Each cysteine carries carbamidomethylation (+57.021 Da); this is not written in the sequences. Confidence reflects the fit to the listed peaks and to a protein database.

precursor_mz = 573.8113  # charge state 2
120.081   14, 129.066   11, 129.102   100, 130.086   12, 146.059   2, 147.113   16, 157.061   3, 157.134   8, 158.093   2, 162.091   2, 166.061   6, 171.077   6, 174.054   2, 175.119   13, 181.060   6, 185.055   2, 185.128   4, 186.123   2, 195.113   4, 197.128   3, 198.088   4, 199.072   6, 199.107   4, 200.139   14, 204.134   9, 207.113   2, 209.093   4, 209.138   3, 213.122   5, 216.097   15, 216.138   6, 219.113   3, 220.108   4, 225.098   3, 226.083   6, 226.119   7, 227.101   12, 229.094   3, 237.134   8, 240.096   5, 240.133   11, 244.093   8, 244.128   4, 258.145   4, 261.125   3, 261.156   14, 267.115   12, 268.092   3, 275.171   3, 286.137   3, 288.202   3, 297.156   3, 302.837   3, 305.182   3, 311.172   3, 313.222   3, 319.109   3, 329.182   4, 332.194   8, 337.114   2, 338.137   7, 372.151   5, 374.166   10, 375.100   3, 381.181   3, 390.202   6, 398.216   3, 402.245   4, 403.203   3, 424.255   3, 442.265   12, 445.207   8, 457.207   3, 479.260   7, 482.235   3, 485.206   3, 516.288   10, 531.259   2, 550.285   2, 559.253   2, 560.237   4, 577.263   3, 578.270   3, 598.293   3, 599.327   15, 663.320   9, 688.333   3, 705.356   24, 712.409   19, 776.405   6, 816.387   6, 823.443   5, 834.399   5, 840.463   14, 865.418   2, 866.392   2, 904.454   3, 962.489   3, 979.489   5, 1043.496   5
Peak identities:
129.102  y1-H2O
705.356  y6
147.113  y1
261.156  y2
120.081  immonium F
442.265  b4
130.086  y1-NH3
157.134  a2
445.207  int. PEFA
332.194  y3
479.260  y4
816.387  y7-H2O
834.399  y7
244.128  y2-NH3
185.128  b2
329.182  int. AKE
962.489  y8
688.333  y6-NH3
424.255  b4-H2O
313.222  b3
311.172  int. AKE-H2O
559.253  int. PEFAN
Sequence: LAKEPEFANK
Match probability: 0.99
PTMs: none
Formula: C52H83N13O16
Monoisotopic mass: 1145.6081 Da
Error: -0.0 ppm
Intensity explained: 39%
Bond coverage: 7 of 9
Source protein: Cysteine synthase (cysK, B4EZR5)
Position in protein: 283-292
Species: Proteus mirabilis
Precursor neutral mass: 1145.608 Da
Order not fixed by the main ion series: L1-A2, P5-E6
Apparently also in the isolation window: NEQLM(+15.99)NNIR (2+), giving y1 175.119, b2 244.093, y2 288.202, b3 372.151, y3 402.245, y4 516.288, y5 663.320, y6 776.405

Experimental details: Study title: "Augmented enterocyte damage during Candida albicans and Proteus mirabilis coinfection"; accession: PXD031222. The study covers Candida albicans and Proteus mirabilis HI4320. The enzyme used for digestion was trypsin. The data come from Q Exactive HF.